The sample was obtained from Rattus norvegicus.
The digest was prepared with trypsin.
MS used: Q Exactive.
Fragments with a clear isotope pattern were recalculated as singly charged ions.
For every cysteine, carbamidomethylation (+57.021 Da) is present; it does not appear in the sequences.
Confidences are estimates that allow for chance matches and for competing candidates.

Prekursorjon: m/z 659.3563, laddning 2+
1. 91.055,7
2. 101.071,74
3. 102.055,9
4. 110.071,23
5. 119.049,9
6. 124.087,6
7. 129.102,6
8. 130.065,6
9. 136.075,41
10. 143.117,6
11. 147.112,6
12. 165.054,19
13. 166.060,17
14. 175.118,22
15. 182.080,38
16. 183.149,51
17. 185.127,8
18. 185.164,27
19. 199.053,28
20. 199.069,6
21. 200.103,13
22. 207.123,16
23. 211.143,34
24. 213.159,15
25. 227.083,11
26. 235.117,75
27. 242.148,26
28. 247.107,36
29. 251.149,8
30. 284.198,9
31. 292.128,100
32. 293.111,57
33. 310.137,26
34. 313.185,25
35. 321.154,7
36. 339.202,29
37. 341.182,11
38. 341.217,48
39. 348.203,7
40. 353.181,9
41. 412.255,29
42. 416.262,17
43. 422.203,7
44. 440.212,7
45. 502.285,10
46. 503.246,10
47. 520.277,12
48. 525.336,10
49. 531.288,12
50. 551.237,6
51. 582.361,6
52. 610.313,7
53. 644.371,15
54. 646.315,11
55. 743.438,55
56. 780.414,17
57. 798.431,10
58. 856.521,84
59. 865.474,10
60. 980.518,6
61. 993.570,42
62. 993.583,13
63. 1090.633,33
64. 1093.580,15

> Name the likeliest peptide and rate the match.
* VLQALGSEPIQY	99%

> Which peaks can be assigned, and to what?
imm Q: 101.071
imm E: 102.055
imm Y: 136.075
y(1): 182.080
a(2): 185.164
b(2): 213.159
int ALG: 242.148
y(2)-H2O: 292.128
y(2)-NH3: 293.111
y(2): 310.137
int LQA: 313.185
int PIQ: 339.202
b(3): 341.217
b(4): 412.255
y(4)-NH3: 503.246
y(4): 520.277
b(5): 525.336
b(6): 582.361
b(8)-H2O: 780.414
b(8): 798.431

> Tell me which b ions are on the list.
b2, b3, b4, b5, b6 and b8.

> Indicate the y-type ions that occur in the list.
y1, y2 and y4.

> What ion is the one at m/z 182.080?
The m/z 182.080 peak is y(1), meaning the last residue (Y), charge 1+.